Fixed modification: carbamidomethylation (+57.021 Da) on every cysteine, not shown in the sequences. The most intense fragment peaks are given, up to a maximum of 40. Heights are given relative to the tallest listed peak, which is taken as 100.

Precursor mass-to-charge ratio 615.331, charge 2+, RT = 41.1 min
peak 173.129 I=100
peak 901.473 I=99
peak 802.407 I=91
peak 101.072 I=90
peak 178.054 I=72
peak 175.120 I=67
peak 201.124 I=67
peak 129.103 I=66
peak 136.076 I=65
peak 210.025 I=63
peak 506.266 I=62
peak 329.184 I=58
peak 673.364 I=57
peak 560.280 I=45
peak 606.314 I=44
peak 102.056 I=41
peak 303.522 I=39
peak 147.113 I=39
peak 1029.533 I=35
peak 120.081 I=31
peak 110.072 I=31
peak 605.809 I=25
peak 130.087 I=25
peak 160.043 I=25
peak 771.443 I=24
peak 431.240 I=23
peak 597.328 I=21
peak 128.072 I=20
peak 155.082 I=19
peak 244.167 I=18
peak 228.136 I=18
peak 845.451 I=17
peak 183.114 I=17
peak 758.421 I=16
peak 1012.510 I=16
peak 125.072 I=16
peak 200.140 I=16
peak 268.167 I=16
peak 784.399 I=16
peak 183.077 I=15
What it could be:
#1 SLQVELEQQR [99%]
Matched intensity: 56%
Backbone bonds with an ion: 7 of 9
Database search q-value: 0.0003
Residues whose order the peaks leave open: S1-L2
Fragment assignments: 175.120 = y(1) +R; 431.240 = y(3) +QQ; 560.280 = y(4) +E; 673.364 = y(5) +L; 802.407 = y(6) +E; 901.473 = y(7) +V; 1029.533 = y(8) +Q; 201.124 = b(2) +SL; 329.184 = b(3) +Q; 784.399 = y(6)-H2O; 1012.510 = y(8)-NH3; 506.266 = y(8)-H2O++; 183.114 = b(2)-H2O; 173.129 = a(2); 200.140 = internal QV-CO; 228.136 = internal QV; 101.072 = imm. Q; 102.056 = imm. E

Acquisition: The specimen is from Cohnella sp. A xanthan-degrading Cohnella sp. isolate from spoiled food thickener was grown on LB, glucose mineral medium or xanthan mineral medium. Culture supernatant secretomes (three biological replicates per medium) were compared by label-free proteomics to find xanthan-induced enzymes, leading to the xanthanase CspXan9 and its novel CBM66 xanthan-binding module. Sample conditions: strain: 56 VKM B-36720; genome: JAZDQE000000000; material: culture supernatant (secretome); extract: in-gel tryptic digest. Enzymatic digestion was performed using trypsin. Fragment spectra were generated by HCD and measured on Q Exactive HF.